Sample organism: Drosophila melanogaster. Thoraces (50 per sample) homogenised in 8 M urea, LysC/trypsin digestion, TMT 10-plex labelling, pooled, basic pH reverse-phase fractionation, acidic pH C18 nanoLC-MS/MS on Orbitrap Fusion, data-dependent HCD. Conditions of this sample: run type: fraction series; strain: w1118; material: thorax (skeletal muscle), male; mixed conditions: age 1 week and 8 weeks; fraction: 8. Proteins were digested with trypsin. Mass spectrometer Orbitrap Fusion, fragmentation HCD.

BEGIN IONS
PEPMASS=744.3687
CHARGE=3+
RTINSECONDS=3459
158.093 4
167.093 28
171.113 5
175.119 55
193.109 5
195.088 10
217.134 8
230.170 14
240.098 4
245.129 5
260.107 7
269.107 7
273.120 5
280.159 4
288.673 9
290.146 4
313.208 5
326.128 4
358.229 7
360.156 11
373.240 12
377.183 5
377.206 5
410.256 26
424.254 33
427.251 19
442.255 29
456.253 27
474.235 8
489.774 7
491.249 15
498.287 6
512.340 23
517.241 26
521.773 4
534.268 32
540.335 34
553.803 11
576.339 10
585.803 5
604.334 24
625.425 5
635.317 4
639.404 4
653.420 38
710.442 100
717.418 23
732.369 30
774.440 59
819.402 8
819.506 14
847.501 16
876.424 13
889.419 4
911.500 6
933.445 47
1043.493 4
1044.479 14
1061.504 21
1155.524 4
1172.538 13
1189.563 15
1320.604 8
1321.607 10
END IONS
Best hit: [+229.1629]-M[+15.9949]NILGHMQQGGSPTPFDR (high, 99%)
Formula: C92[13C]4H152N27[15N]O29S2; Matched intensity: 78%; Backbone bonds with an ion: 16 of 17; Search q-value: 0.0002; Residues the ladder does not order: P15-F16
Assignments:
- y1-NH3, 158.09
- internal GH-CO, 167.09
- internal LG, 171.11
- y1, 175.12
- internal GH, 195.09
- internal PF-CO, 217.13
- tag ion, 230.17
- internal PF, 245.13
- internal MQ, 260.11
- internal HM, 269.11
- y2-NH3, 273.12
- y2, 290.15
- internal GHM, 326.13
- internal PFD, 360.16
- b1, 377.21
- b2-CH4SO, 427.25
- b6++, 456.25
- b2, 491.25
- y4-NH3, 517.24
- b7++, 521.77
- y4, 534.27
- b3-CH4SO, 540.34
- a3, 576.34
- b8++, 585.80
- b3, 604.33
- y5, 635.32
- b4-CH4SO, 653.42
- b5-CH4SO, 710.44
- b4, 717.42
- y6, 732.37
- b5, 774.44
- y7, 819.40
- b6-CH4SO, 847.50
- y8, 876.42
- b6, 911.50
- y9, 933.45
- y10-H2O, 1043.49
- y10-NH3, 1044.48
- y10, 1061.50
- y11-NH3, 1172.54
- y11, 1189.56
- y12, 1320.60
- y12 isotope, 1321.61